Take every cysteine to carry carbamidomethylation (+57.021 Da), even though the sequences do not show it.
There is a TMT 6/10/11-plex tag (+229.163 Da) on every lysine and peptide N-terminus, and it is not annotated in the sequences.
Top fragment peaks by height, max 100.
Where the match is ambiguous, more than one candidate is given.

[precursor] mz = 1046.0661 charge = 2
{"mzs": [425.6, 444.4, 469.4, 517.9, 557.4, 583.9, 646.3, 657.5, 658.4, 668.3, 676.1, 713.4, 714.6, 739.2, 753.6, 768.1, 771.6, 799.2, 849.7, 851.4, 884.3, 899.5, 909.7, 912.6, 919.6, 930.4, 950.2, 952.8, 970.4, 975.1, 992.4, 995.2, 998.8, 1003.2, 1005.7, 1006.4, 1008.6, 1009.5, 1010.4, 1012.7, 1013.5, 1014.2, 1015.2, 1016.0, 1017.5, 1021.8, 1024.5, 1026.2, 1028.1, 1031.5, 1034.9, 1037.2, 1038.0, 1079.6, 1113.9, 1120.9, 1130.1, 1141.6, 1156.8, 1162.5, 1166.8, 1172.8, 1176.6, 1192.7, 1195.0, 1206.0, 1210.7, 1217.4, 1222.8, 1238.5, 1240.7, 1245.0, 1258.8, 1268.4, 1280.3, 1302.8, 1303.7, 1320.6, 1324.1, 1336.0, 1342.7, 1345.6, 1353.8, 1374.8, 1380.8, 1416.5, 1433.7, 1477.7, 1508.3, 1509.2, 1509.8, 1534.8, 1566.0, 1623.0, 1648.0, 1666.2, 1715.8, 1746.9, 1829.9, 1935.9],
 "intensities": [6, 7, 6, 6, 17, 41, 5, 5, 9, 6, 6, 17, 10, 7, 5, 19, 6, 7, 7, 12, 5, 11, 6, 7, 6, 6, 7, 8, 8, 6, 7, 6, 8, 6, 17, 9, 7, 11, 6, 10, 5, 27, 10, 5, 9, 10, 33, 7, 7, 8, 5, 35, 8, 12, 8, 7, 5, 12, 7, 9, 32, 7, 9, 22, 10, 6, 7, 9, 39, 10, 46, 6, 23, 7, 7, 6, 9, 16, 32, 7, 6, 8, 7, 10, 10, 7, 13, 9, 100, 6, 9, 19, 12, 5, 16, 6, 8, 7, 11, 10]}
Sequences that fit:
* DVLTLQLEVLMETDSR (99%)
Mods: only the fixed ones | Elemental formula: C87[13C]4H156N21[15N]O31S | Error: +2.1 ppm | Share of listed intensity explained: 31% | Bonds covered: 11 of 15 | Protein match: Lysosomal alpha-glucosidase (Gaa, P70699) | Organism: Mus musculus | Order not fixed by the main ion series: M11-D14, S15-R16
Fragment ions: 444.4 (b(2)); 557.4 (b(3)); 658.4 (b(4)); 753.6 (b(5)-H2O); 768.1 (y(13)++); 771.6 (b(5)); 851.4 (y(7)); 899.5 (b(6)); 1012.7 (b(7)); 1037.2 (prec-H2O++); 1079.6 (y(9)); 1141.6 (b(8)); 1192.7 (y(10)); 1222.8 (b(9)-H2O); 1240.7 (b(9)); 1302.8 (y(11)-H2O); 1303.7 (y(11)-NH3); 1320.6 (y(11)); 1353.8 (b(10)); 1433.7 (y(12)); 1534.8 (y(13)); 1648.0 (y(14)); 1746.9 (y(15)); 1829.9 (b(14))

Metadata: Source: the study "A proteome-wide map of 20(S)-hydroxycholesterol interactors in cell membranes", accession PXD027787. The sample under study is from Mus musculus. Biotinylated probe pulldowns from NIH3T3 cell lysates; on-bead reduction, alkylation and trypsin digestion; C18 stage-tip desalting; TMT6/TMT10 labelling or label-free; Orbitrap Eclipse with real-time search and Q Exactive HF. Sample details: strain: NIH3T3; material: cell lysate; extract: biotinylated 20(S)-hydroxycholesterol probe pulldown; method: TMT6plex labelling, real-time search. Protease for the digest: trypsin. Method used for fragmentation: CID. Fragment m/z values are accurate only to about 0.5.